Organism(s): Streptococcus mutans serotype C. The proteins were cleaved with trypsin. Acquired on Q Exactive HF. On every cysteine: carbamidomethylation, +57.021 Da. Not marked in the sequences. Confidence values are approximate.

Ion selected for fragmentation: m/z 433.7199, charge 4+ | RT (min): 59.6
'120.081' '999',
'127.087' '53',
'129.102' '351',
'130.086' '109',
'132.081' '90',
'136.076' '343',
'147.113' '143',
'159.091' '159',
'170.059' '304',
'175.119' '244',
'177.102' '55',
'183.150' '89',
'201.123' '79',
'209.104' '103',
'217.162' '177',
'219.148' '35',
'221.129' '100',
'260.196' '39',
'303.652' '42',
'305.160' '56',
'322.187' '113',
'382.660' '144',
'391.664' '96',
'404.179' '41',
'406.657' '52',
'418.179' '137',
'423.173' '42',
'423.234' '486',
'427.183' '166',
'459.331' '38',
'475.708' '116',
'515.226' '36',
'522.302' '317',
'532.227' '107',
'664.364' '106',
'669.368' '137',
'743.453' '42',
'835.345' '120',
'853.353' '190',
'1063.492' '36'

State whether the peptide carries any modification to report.
No.

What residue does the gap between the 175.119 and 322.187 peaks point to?
The two peaks differ by 147.068; this matches phenylalanine (F), residue mass 147.068.

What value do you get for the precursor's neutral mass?
A neutral mass of 1730.850 Da follows from (m/z − 1.00728) × 4.

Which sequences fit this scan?
AHDAHYSAPIFVTFR [confident, 99%]

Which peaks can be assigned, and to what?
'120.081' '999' immonium F,
'127.087' '53' unknown,
'129.102' '351' unknown,
'130.086' '109' unknown,
'132.081' '90' unknown,
'136.076' '343' immonium Y,
'147.113' '143' unknown,
'159.091' '159' unknown,
'170.059' '304' unknown,
'175.119' '244' y1,
'177.102' '55' unknown,
'183.150' '89' unknown,
'201.123' '79' VT internal,
'209.104' '103' b2,
'217.162' '177' unknown,
'219.148' '35' unknown,
'221.129' '100' unknown,
'260.196' '39' unknown,
'303.652' '42' unknown,
'305.160' '56' y2-17,
'322.187' '113' y2,
'382.660' '144' b7-18^2+,
'391.664' '96' b7^2+,
'404.179' '41' unknown,
'406.657' '52' unknown,
'418.179' '137' b8-18^2+,
'423.173' '42' unknown,
'423.234' '486' y3,
'427.183' '166' b8^2+,
'459.331' '38' unknown,
'475.708' '116' b9^2+,
'515.226' '36' unknown,
'522.302' '317' y4,
'532.227' '107' b5,
'664.364' '106' unknown,
'669.368' '137' y5,
'743.453' '42' unknown,
'835.345' '120' b8-18,
'853.353' '190' b8,
'1063.492' '36' b10

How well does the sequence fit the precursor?
Using the theoretical m/z of 433.7205, one obtains an error of -1.4 ppm.

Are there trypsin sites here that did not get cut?
None were missed.

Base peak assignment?
m/z 120.081, ion immonium F, the immonium ion of phenylalanine.

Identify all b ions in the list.
b2, b5, b7, b8, b9 and b10.